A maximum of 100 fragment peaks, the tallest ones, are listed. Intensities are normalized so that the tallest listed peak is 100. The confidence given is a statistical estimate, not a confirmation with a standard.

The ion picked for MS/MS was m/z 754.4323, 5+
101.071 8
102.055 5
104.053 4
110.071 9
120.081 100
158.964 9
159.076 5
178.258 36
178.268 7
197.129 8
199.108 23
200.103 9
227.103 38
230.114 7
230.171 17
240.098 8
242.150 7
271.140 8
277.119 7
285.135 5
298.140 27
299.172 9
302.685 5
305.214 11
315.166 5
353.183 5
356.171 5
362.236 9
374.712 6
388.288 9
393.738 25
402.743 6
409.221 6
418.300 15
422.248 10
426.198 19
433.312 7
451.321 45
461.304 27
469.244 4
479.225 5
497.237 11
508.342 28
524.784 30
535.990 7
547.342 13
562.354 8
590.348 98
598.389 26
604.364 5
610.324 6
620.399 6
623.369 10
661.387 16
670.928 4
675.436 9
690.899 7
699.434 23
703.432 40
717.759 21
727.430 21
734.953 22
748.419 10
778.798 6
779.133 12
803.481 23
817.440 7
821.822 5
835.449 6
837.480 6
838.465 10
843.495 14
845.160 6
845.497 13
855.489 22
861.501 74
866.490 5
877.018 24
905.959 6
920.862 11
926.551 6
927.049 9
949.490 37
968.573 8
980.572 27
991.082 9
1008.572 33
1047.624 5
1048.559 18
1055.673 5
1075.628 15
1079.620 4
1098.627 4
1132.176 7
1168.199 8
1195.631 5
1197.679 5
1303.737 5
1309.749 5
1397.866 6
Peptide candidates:
  (tmtpro)-GVEITGFPEAQALGLQVFHAGTALK(tmtpro)DGK(tmtpro) selected as M+1 [0.75]
  (tmtpro)-GVEITGFPEAQ(deam)ALGLQVFHAGTALK(tmtpro)DGK(tmtpro) [0.10]
From protein: Trifunctional purine biosynthetic protein adenosine-3 (Gart, Q64737); Residues: 351-378; Organism: Mus musculus
Peak assignments, taking the likeliest candidate: 451.32: y1 | 508.34: y2 | 623.37: y3 | 1055.67: y4 | 620.40: y6++ | 670.93: y7++ | 1397.87: y8 | 699.43: y8++ | 734.95: y9++ | 803.48: y10++ | 535.99: y10+++ | 877.02: y11++ | 926.55: y12++ | 1075.63: y15++ | 1132.18: y16++ | 778.80: y17+++ | 845.16: y19+++ | 362.24: b1 | 461.30: b2 | 590.35: b3 | 703.43: b4 | 861.50: b6 | 1008.57: b7 | 843.50: b6-H2O | 433.31: a2 | 562.35: a3 | 675.44: a4 | 980.57: a7 | 159.08: int TG | 199.11: int PE-CO | 200.10: int AQ | 227.10: int PE | 230.11: int AGT | 242.15: int LQ | 271.14: int AQA | 285.14: int FH | 298.14: int PEA | 299.17: int GLQ | 356.17: int FHA | 426.20: int PEAQ | 497.24: int PEAQA | 610.32: int PEAQAL | 101.07: imm(Q) | 102.06: imm(E) | 110.07: imm(H) | 120.08: imm(F) | 305.21: intact tag | 779.13: y17+++ iso1 | 845.50: y19+++ iso1 | 927.05: y12++ iso1

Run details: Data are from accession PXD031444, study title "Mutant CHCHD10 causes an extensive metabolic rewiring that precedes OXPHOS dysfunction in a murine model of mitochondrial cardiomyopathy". Sample origin: Mus musculus. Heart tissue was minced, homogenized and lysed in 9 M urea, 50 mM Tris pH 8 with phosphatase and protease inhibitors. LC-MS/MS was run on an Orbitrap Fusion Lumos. Proteins were cut into peptides with trypsin. Fragmentation: HCD; instrument: Orbitrap Fusion Lumos.